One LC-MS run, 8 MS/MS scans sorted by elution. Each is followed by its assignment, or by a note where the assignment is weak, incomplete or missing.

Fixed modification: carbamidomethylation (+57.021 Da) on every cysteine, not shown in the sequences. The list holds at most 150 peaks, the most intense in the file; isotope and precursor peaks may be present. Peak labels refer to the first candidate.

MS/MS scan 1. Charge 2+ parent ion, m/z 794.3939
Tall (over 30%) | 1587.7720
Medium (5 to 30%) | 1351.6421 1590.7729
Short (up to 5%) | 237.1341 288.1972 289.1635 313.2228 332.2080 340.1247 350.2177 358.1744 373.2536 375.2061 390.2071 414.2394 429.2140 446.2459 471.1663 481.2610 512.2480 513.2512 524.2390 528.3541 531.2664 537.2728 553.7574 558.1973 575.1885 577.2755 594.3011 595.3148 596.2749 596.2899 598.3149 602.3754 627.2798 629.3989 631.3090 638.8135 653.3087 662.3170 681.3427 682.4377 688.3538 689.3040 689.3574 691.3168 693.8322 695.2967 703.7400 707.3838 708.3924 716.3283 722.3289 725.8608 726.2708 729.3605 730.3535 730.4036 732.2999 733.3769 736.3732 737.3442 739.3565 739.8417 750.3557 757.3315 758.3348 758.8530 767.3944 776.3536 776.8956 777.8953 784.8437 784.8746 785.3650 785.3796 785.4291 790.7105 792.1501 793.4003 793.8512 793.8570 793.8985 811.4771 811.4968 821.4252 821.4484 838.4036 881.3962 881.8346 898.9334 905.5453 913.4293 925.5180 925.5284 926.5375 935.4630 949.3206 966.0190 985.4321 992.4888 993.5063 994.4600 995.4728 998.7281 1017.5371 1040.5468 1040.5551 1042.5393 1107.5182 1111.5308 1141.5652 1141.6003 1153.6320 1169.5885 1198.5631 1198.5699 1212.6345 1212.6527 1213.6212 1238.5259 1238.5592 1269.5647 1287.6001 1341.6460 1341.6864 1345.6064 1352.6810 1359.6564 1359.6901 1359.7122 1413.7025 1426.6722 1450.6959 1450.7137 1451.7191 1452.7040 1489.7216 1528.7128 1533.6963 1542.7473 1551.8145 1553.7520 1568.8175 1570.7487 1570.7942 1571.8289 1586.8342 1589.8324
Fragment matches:
y3 +GGR 289.1635
y4 +T 390.2071
y5 +F 537.2728
y6 +G 594.3011
y7 +L 707.3838
y8 +N 821.4252
y9 +N 935.4630
y10 +G 992.4888
y11 +D 1107.5182
y12 +M 1238.5592
y13 +I 1351.6421
y14 +V 1450.7137
y14++ 725.8608
b2 +HV 237.1341
b3 +I 350.2177
b4 +M 481.2610
b5 +D 596.2899
b6 +G 653.3087
b8 +NN 881.3962
b11 +LGF 1198.5699
y6-NH3 577.2755
b3-H2O 332.2080
prec-H2O++ 785.3796
prec 1587.7720
y7 13C 708.3924
y14 13C 1451.7191
Possible identities:
1) HVIMDGNNLGFTGGR | 90%
Chemical formula: C67H106N22O21S
Probable co-eluting peptide: QVFATDNPNQVVVR (2+, m/z 793.92): y3 373.2536, b6 662.3170, b7 776.3536, y7 811.4771, y8 925.5180, y9 1040.5468, y10 1141.6003, y11 1212.6345

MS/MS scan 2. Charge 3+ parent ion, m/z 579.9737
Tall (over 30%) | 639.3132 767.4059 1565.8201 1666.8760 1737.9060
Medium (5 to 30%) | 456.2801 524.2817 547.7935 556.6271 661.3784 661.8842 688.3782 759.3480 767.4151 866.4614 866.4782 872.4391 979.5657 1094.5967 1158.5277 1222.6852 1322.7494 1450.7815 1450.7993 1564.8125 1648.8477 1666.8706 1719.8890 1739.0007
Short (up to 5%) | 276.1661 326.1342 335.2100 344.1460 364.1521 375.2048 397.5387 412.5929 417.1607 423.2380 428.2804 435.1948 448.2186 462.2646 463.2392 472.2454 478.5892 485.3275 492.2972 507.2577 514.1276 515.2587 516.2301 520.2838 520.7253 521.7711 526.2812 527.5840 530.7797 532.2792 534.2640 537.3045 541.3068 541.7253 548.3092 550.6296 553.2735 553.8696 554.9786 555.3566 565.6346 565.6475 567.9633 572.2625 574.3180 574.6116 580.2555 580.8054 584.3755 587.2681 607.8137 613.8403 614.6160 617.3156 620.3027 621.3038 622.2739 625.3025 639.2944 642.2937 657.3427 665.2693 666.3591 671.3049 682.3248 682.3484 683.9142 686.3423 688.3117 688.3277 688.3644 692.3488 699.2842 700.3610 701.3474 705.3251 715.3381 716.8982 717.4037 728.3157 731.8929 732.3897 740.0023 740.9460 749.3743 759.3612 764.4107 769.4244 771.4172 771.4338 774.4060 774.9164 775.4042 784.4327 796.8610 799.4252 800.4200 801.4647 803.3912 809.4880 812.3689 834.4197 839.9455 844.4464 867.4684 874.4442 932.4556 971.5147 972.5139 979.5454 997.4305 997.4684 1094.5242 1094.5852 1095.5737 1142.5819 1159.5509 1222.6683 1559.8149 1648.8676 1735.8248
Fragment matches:
y2 +TR 276.1661
y3 +F 423.2380
y4 +T 524.2817
y5 +D 639.3132
y6 +K 767.4059
y7 +V 866.4782
y8 +L 979.5657
y9 +D 1094.5852
y9++ 547.7935
y10 +K 1222.6852
y11++ +V 661.3784
y12 +E 1450.7815
y13 +D 1565.8201
y14 +T 1666.8706
b4 417.1607
b5 +V 516.2301
b7 +KD 759.3480
b8 +L 872.4391
b9 +V 971.5147
b11++ +KD 607.8137
y4-NH3 507.2577
y5-NH3 622.2739
y6-H2O++ 375.2048
y12-H2O++ 716.8982
y13-H2O++ 774.4060
y14-H2O 1648.8477
b10-H2O++ 541.3068
a8 844.4464
prec 1737.9060
int. DEV-H2O 326.1342
int. DEV 344.1460
int. DTF 364.1521
int. VKDL 456.2801
y11++ 13C 661.8842
y12-H2O++ 13C 717.4037
b9 13C 972.5139
Possible identities:
1) ATDEVKDLVKDTFTR | 99%
Chemical formula: C75H124N20O27

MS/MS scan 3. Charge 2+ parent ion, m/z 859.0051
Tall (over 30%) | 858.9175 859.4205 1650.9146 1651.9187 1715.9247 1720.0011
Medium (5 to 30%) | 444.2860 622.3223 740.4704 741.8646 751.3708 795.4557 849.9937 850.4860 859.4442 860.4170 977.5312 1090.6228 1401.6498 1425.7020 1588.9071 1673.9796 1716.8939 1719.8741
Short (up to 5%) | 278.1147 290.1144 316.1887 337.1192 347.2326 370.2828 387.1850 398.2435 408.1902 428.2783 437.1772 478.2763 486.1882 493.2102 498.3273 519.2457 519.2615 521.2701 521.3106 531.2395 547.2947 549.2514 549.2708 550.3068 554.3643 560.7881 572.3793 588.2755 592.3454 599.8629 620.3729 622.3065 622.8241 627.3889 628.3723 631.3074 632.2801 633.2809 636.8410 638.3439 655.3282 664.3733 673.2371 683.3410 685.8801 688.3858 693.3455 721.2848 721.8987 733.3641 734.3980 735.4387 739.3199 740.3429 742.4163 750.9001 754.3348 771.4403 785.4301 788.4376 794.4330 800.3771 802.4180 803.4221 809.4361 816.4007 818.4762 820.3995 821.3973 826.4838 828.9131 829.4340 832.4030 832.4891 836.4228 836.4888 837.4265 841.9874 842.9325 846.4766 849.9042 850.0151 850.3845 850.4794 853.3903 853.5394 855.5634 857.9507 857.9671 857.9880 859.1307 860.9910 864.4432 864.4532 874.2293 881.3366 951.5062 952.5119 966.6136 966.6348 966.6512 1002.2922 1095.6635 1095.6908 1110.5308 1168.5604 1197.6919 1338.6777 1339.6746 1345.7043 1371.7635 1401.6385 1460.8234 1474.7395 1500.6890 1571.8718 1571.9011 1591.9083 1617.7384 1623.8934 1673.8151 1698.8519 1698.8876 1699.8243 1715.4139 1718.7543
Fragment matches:
y3 +LSK 347.2326
y4 +M 478.2763
y6 +GS 622.3223
y7 +E 751.3708
y8 +L 864.4532
y9 +L 977.5312
y10 +L 1090.6228
y13 +IQE 1460.8234
y14 +K 1588.9071
b3 +KKI 370.2828
b5 +QE 627.3889
b6 +L 740.4704
b7 +L 853.5394
b8 +L 966.6348
b9 +E 1095.6908
b11++ +GS 620.3729
b12++ +M 685.8801
y5-H2O 547.2947
y7-H2O 733.3641
y13-H2O++ 721.8987
y14-NH3 1571.8718
prec-H2O++ 849.9937
prec-NH3++ 850.4794
Possible identities:
1) KKIQELLLEGSMLSK | 99%
Chemical formula: C76H137N19O23S

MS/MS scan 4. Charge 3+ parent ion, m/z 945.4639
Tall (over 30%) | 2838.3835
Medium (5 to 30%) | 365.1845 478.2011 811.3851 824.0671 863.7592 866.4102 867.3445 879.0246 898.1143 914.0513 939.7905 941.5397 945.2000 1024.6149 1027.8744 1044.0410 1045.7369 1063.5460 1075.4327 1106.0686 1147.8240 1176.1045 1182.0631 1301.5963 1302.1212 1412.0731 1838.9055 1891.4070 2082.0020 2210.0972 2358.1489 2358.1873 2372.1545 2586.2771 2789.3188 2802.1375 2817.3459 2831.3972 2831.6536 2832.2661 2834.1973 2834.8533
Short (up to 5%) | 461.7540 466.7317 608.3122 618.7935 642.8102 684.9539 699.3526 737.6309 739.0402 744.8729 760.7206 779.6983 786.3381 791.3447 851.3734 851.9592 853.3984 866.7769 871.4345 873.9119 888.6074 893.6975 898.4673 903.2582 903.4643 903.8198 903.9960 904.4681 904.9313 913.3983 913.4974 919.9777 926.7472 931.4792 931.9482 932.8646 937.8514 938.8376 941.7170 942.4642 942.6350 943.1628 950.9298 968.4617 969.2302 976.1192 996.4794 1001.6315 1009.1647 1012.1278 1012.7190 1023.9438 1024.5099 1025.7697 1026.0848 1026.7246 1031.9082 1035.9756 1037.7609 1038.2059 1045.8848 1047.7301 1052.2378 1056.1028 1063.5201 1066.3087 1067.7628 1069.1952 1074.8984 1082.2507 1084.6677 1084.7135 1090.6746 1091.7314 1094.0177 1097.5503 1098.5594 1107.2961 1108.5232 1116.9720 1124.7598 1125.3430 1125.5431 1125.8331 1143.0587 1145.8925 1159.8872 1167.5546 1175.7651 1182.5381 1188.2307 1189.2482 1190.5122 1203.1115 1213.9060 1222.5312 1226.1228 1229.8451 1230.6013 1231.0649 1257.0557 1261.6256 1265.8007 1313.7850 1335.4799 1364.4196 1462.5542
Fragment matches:
y3 +MSK 365.1845
y15++ 871.4345
y16 +P 1838.9055
y18 +KD 2082.0020
y19 +K 2210.0972
y22 +NDF 2586.2771
b4 478.2011
b8 996.4794
y7-NH3 791.3447
y17-H2O++ 968.4617
prec-NH3+++ 939.7905
Possible identities:
1) TFNDFKKDPFATVRPMMTQDVMSK | 90%
Chemical formula: C125H196N32O37S3

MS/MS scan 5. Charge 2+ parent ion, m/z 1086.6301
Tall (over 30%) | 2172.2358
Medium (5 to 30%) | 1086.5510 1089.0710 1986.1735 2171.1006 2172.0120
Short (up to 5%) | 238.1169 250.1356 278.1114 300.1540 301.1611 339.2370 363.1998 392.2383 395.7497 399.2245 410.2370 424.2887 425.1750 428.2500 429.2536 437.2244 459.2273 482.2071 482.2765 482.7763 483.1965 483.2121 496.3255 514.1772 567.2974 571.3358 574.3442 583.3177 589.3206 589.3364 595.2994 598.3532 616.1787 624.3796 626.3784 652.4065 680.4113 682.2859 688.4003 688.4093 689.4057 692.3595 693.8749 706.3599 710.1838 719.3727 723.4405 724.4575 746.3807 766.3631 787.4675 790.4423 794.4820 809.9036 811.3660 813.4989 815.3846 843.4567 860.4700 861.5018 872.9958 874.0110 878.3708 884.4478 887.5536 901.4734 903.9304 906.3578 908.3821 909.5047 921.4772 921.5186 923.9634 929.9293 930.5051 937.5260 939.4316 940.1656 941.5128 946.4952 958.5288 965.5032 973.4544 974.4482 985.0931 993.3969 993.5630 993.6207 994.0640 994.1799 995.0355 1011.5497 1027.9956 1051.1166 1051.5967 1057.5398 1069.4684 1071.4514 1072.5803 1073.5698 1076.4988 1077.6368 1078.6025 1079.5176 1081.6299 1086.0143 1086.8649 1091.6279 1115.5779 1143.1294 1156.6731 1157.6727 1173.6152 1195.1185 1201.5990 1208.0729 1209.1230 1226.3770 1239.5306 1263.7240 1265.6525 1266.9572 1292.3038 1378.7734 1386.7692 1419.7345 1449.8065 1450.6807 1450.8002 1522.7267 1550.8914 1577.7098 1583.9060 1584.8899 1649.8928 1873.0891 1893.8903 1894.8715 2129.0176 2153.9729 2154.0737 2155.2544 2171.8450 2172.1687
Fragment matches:
y5 589.3364
y6 +V 688.4003
y7 +V 787.4675
y11 1263.7240
y12 +D 1378.7734
y13 +A 1449.8065
y16++ +PVV 872.9958
y17 +K 1873.0891
y18 +I 1986.1735
y19++ +D 1051.1166
b3 +ADI 300.1540
b4 +K 428.2500
b6 +PV 624.3796
b7 +V 723.4405
b8 +A 794.4820
b9 +D 909.5047
b11 +TY 1173.6152
b15 1583.9060
y18-NH3++ 985.0931
b4-H2O 410.2370
prec 2172.2358
b4 13C 429.2536
y6 13C 689.4057
y13 13C 1450.8002
Possible identities:
1) ADIKPVVADTYLVVVPTPFK | 60%
Probable co-eluting peptide: NYFGITDNYYTDMTGLVGK (2+, m/z 1086.51): b2 278.1114, b4 482.2071, b7 811.3660, y9 921.4772, y14 1577.7098

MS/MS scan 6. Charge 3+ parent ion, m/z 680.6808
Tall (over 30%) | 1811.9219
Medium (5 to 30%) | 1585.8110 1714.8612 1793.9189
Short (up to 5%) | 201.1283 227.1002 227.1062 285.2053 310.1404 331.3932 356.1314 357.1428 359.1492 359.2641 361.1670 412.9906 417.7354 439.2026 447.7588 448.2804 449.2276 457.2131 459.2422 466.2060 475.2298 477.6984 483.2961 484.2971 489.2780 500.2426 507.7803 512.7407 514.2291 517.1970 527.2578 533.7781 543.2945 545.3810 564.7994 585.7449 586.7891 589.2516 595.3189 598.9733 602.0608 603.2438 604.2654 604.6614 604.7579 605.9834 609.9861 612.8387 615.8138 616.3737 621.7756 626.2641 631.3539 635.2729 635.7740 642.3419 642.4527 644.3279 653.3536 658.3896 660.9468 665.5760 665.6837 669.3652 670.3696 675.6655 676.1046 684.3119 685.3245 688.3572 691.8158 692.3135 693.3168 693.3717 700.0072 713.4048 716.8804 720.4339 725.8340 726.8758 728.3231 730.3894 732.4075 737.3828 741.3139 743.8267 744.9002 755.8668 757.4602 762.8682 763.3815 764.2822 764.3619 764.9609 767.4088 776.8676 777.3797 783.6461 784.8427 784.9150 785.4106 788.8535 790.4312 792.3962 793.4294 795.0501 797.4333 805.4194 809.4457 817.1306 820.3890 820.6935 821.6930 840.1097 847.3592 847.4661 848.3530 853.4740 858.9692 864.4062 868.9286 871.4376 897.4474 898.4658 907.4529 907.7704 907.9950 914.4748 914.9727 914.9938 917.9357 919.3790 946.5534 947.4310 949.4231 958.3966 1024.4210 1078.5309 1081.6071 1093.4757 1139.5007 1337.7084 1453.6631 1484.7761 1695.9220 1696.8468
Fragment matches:
y3 +VLK 359.2641
y6 +VIA 642.4527
y9++ +AHD 483.2961
y12 +EQD 1337.7084
y12++ 669.3652
y13 +F 1484.7761
y14 +T 1585.8110
y15 +E 1714.8612
y16 +P 1811.9219
y17+++ +I 642.3419
y15-H2O 1696.8468
y16-H2O 1793.9189
y16-H2O++ 897.4474
b6-H2O 685.3245
int. PETFE 604.2654
Possible identities:
1) DIPETFEQDAHDVIAVLK | 90%
Chemical formula: C91H142N22O31

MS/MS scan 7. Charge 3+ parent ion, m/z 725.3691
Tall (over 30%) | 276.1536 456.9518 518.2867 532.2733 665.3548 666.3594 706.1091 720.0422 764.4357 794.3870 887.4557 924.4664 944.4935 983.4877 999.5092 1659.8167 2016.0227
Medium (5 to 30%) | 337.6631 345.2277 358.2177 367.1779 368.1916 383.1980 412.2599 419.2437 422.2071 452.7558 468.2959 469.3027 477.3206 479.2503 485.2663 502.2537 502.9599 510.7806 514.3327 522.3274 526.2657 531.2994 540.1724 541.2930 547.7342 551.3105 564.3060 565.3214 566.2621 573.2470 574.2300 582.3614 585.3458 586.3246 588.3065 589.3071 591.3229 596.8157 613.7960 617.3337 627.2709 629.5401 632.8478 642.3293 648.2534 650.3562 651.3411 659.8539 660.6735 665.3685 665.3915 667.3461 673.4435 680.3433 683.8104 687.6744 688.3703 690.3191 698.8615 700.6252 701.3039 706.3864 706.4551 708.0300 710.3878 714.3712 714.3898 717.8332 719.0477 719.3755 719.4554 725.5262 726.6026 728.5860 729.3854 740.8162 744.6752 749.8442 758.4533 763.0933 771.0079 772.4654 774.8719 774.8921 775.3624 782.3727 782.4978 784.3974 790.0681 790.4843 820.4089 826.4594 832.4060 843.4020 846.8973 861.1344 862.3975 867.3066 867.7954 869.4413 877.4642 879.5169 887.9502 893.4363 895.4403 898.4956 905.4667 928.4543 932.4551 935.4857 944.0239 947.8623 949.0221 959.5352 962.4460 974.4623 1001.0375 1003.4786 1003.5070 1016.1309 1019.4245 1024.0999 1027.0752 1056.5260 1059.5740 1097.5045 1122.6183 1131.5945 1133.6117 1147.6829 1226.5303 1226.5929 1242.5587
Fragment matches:
y2 +EK 276.1536
y4 +LE 518.2867
y5 +F 665.3548
y6 +E 794.3870
y7 +T 895.4403
y9 +DS 1097.5045
y10 +E 1226.5303
y15++ 887.4557
y17 +EI 2016.0227
b7 764.4357
b11++ 596.8157
y16-NH3++ 935.4857
y17-H2O++ 999.5092
b4-H2O 383.1980
b10-H2O 1059.5740
int. EIIL 469.3027
int. IILH 477.3206
y5 13C 666.3594
y15++ 13C 887.9502
Possible identities:
1) GTEIILHIAEDSTEFLEEK | 99%
Chemical formula: C96H152N22O35

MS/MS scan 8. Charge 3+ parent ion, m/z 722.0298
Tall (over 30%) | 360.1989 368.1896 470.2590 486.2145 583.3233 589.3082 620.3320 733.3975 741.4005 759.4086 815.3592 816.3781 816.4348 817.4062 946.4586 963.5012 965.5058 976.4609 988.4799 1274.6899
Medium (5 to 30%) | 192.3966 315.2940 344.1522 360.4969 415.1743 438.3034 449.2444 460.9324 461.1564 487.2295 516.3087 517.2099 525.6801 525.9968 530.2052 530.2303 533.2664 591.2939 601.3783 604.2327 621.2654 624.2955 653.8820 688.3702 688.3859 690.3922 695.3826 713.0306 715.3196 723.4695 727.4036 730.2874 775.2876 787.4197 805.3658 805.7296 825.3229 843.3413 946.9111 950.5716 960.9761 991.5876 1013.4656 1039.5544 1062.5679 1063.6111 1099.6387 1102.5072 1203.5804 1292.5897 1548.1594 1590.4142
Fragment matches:
y3 +GQR 360.1989
y6 +GTA 589.3082
y7 +V 688.3702
y8 +A 759.4086
y9 +G 816.4348
y10 +F 963.5012
y11 +V 1062.5679
b4 415.1743
b5 +D 530.2052
b11 1102.5072
y8-H2O 741.4005
y10-NH3 946.4586
b8-H2O 843.3413
b10-H2O 1013.4656
Possible identities:
1) DADLDMSIIGAVFGAVGTAGQR | 90%
Chemical formula: C92H150N26O32S

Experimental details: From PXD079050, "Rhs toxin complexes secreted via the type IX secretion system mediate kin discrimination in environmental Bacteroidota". Sample: Chryseobacterium nematophagum. Recorded for this sample: material: culture supernatant (secreted proteins); time: overnight culture; extract: TCA precipitation. Proteins were subjected to digestion with trypsin. The peptides were measured on timsTOF HT.